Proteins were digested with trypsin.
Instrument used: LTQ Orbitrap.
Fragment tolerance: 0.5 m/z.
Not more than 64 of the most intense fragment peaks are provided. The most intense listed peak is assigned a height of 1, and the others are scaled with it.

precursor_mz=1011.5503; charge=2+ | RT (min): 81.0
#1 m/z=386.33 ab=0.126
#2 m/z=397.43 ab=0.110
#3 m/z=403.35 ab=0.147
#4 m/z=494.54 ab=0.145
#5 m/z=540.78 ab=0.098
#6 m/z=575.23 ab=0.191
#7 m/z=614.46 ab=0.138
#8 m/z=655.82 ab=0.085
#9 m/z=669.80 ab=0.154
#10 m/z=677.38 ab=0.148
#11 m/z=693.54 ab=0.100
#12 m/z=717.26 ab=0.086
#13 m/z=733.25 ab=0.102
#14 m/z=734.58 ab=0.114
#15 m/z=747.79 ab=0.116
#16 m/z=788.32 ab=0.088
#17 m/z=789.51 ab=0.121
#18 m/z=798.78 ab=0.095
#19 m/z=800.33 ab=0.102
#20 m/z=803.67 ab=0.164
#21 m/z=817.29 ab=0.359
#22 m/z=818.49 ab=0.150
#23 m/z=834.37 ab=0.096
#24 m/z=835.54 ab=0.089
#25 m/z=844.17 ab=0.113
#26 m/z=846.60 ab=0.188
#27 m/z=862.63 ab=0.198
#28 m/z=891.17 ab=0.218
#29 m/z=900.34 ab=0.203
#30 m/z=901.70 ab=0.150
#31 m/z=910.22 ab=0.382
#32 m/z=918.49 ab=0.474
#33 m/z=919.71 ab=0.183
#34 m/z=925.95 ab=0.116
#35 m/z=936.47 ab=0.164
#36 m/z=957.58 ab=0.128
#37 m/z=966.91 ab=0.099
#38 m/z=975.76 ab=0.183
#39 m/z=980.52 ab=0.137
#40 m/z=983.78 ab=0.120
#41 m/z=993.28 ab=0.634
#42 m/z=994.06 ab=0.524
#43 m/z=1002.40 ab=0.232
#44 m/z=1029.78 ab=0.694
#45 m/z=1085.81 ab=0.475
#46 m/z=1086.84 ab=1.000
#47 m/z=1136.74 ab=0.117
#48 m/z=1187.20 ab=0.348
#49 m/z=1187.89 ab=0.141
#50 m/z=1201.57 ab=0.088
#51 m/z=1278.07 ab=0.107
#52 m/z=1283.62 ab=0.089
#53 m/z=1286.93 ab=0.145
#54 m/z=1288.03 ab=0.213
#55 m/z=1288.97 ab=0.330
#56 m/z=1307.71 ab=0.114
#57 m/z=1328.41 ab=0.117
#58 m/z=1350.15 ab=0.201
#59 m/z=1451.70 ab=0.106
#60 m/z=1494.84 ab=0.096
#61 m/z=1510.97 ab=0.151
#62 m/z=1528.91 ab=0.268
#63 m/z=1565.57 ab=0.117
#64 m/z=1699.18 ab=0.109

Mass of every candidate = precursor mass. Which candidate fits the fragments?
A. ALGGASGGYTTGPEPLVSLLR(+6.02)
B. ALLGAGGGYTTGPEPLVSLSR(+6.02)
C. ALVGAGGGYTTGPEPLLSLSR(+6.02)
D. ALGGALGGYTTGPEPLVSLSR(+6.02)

Candidate A: ALGGASGGYTTGPEPLVSLLR(+6.02).

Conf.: 99%
Assigned peaks: y10 at 1086.84, y9 at 1029.78, b11-H2O at 918.49, y12 at 1288.97, b17 at 1528.91, y18(2+) at 891.17, y17(2+) at 862.63, b11 at 936.47, y7 at 803.67, b17-H2O at 1510.97, y4 at 494.54, y11 at 1187.89, b9 at 734.58, y13 at 1451.70, b14-H2O at 1201.57